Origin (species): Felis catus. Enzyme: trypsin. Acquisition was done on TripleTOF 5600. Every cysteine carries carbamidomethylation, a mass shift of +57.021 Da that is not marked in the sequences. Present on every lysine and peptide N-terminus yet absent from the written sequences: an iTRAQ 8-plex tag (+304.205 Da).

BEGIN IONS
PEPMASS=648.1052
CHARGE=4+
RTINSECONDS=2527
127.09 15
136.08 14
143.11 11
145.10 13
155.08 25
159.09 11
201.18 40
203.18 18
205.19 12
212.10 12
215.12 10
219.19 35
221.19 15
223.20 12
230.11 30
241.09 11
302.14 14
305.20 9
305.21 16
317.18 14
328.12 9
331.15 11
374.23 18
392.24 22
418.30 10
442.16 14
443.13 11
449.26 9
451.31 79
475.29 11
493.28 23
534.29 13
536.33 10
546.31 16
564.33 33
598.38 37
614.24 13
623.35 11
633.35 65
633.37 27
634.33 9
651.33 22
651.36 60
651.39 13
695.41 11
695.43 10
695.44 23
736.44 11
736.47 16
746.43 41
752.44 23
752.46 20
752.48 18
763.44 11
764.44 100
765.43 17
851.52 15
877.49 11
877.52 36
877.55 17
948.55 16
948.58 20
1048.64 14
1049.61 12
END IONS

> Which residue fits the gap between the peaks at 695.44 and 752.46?
Between the peaks lies a gap of 57.02, matching glycine (G), for which the residue mass is 57.02.

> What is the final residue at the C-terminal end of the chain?
Lysine [K].

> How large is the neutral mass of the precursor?
Taking the proton mass 1.00728 off the m/z and then multiplying by 4 gives 2588.392 Da.

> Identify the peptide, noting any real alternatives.
1) STASLLATQESDVMVGPFK 99%

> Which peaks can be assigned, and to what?
155.08 [internal GP] | 212.10 [internal TQ-H2O] | 230.11 [internal TQ] | 451.31 [y1] | 493.28 [b2] | 536.33 [a3] | 546.31 [b3-H2O] | 564.33 [b3] | 598.38 [y2] | 633.35 [b4-H2O] | 651.36 [b4] | 695.44 [y3] | 746.43 [b5-H2O] | 752.46 [y4] | 764.44 [b5] | 851.52 [y5] | 877.52 [b6] | 948.58 [b7] | 1049.61 [b8]

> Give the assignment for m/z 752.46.
The peak at m/z 752.46 belongs to y4, i.e. the last 4 residues (GPFK), charge 1+.

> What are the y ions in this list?
y1, y2, y3, y4 and y5.

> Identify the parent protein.
A-kinase anchor protein 2 C-terminal domain-containing protein (PALM2AKAP2, A0ABI7WIE6), residues 1151 to 1169.